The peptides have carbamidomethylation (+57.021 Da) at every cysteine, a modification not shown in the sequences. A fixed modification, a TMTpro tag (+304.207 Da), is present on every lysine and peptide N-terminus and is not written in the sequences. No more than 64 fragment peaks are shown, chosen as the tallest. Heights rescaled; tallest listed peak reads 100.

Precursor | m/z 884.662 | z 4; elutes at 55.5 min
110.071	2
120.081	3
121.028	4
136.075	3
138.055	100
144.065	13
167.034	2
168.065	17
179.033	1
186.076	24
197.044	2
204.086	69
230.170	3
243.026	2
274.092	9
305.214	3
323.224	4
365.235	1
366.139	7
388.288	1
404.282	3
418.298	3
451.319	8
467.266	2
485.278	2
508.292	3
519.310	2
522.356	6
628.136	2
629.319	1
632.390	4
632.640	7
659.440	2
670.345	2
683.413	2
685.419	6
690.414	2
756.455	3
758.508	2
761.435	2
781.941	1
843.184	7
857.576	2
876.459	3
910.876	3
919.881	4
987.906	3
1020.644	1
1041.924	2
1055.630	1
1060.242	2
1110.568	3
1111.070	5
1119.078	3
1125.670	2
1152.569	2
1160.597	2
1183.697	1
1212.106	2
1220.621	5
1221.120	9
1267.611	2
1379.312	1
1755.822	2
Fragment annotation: y1 +K at 451.319; y2 +A at 522.356; y3 +Y at 685.419; y4 +A at 756.455; b1 +V at 404.282; b2 +D at 519.310; b3 +L at 632.390; b4 +E at 761.435; b5 +D at 876.459; b7 +FE at 1152.569; HexNAc fragment oxonium at 138.055; HexNAc fragment oxonium at 144.065; HexNAc-2H2O oxonium at 168.065; HexNAc-H2O oxonium at 186.076; HexNAc oxonium at 204.086; HexHexNAc oxonium at 366.139; Y0^2+ at 1119.078; Y1^2+ at 1220.621; immonium F at 120.081; immonium Y at 136.075; tag ion at 305.214; Y1^2+ isotope at 1221.120
Candidate sequences:
  VDLEDFEN[Glycan:HexNAc4Hex3]NTAYAK: 0.90
Calculated mass: 3534.6268 Da
Bonds covered: 10 of 13
Neutral mass: 3534.619 Da
Order not shown by the fragments: F6-E7, N8-T10

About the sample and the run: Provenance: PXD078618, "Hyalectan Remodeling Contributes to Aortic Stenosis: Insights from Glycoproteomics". Sample organism: Homo sapiens. Conditions of this sample: material: aortic valve leaflet; extract: guanidine HCl extract, glycopeptide enriched (HILIC-Z); multiplexed groups: control valve, noncalcified and calcified regions of diseased valve, pooled reference. Protein digestion was performed with trypsin. MS/MS on Orbitrap Ascend, fragmentation by HCD.